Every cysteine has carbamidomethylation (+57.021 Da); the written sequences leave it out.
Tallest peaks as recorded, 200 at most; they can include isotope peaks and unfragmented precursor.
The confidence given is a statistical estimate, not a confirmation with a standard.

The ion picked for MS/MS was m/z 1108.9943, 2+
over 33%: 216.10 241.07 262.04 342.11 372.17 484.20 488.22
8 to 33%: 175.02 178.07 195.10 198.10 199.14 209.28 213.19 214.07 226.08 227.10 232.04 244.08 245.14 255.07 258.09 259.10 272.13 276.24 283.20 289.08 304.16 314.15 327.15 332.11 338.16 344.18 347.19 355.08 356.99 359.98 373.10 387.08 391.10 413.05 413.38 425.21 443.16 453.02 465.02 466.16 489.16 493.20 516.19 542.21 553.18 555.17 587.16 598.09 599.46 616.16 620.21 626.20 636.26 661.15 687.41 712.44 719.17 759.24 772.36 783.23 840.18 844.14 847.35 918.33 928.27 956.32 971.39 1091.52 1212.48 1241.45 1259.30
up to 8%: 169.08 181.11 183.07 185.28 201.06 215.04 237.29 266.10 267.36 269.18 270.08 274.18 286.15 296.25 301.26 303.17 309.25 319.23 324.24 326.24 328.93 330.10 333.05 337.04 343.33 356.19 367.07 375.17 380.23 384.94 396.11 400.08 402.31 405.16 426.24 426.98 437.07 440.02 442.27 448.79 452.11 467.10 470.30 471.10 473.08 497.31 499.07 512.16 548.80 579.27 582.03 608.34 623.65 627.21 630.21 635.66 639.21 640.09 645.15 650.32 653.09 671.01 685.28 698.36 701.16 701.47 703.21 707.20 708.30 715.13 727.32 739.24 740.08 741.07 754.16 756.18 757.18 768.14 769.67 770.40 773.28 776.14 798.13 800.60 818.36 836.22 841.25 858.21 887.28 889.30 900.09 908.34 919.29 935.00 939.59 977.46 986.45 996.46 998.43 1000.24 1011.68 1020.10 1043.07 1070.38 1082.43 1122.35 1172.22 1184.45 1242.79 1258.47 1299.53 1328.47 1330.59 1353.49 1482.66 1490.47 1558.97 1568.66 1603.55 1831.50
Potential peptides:
1. (+43.01)-SQLACGNLAHGFAACQPEDK (prob. 90%)
PTMs: carbamylation on the N-terminus | Formula: C91H141N29O32S2 | Share of listed intensity explained: 25% | Bonds covered: 10 of 19 | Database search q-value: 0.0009 | Source protein: Phosphogluconate dehydratase (edd, P0ADF7)
Labelled peaks: 262.04 y2, 391.10 y3, 488.22 y4, 616.16 y5, 847.35 y7, 918.33 y8, 1330.59 y12, 259.10 b2, 372.17 b3, 443.16 b4, 887.28 b8, 1299.53 b12, 244.08 y2-H2O, 759.24 y6-NH3, 1241.45 y11-H2O, 241.07 b2-H2O, 355.08 b3-NH3, 425.21 b4-H2O, 756.18 b7-H2O, 1353.49 b13-NH3, 344.18 a3, 356.19 b3-NH3 iso1, 489.16 y4 iso1, 919.29 y8 iso1

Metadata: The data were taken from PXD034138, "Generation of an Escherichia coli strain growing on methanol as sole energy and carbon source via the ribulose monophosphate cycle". Origin (species): Escherichia coli. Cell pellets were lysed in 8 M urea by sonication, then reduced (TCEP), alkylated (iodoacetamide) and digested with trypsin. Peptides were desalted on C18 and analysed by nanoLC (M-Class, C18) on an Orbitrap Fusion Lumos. Conditions of this sample: material: cells. Digestion enzyme: trypsin. Spectra were acquired on Orbitrap Fusion Lumos. Fragment m/z values are accurate only to about 0.5.